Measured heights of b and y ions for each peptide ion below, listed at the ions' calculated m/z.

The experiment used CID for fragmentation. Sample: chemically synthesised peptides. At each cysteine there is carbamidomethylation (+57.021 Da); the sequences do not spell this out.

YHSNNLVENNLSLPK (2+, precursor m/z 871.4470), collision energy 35
```
• [244.166,3%] y(2)
• [301.130,34%] b(2)
• [357.250,7%] y(3)
• [388.162,7%] b(3)
• [444.282,12%] y(4)
• [502.204,3%] b(4)
• [557.366,4%] y(5)
• [616.247,6%] b(5)
• [671.409,8%] y(6)
• [693.326,2%] b(12)++
• [729.331,25%] b(6)
• [785.452,24%] y(7)
• [789.915,27%] y(14)++
• [798.394,2%] b(14)++
• [828.400,31%] b(7)
• [914.494,58%] y(8)
• [957.442,13%] b(8)
• [1013.563,50%] y(9)
• [1071.485,6%] b(9)
• [1126.647,19%] y(10)
• [1185.528,5%] b(10)
• [1240.690,13%] y(11)
• [1298.612,17%] b(11)
• [1354.733,27%] y(12)
• [1385.644,11%] b(12)
• [1441.765,100%] y(13)
• [1498.729,59%] b(13)
```

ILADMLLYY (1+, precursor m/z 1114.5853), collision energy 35
```
• [413.239,3%] b(4)
• [544.280,12%] b(5)
• [571.313,1%] y(4)
• [657.364,37%] b(6)
• [702.353,2%] y(5)
• [770.448,47%] b(7)
• [888.417,9%] y(7)
• [933.511,100%] b(8)
```

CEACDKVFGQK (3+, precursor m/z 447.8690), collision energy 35
```
• [147.113,3%] y(1)
• [240.134,6%] y(4)++
• [290.081,20%] b(2)
• [332.193,14%] y(3)
• [353.716,11%] y(6)++
• [361.118,7%] b(3)
• [411.229,8%] y(7)++
• [432.173,7%] b(7)++
• [479.261,50%] y(4)
• [491.245,26%] y(8)++
• [505.707,2%] b(8)++
• [521.148,4%] b(4)
• [526.763,100%] y(9)++
• [534.218,2%] b(9)++
• [578.330,17%] y(5)
• [591.285,23%] y(10)++
• [598.247,7%] b(10)++
• [636.175,7%] b(5)
• [706.425,2%] y(6)
• [764.270,6%] b(6)
• [821.452,2%] y(7)
• [863.339,2%] b(7)
```

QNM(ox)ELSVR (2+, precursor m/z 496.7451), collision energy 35
```
• [175.119,15%] y(1)
• [243.109,3%] b(2)
• [274.187,21%] y(2)
• [361.219,100%] y(3)
• [375.694,10%] y(6)++
• [390.144,3%] b(3)
• [432.716,2%] y(7)++
• [474.303,35%] y(4)
• [519.187,1%] b(4)
• [603.346,21%] y(5)
• [632.271,3%] b(5)
• [750.381,10%] y(6)
• [818.371,2%] b(7)
• [864.424,1%] y(7)
```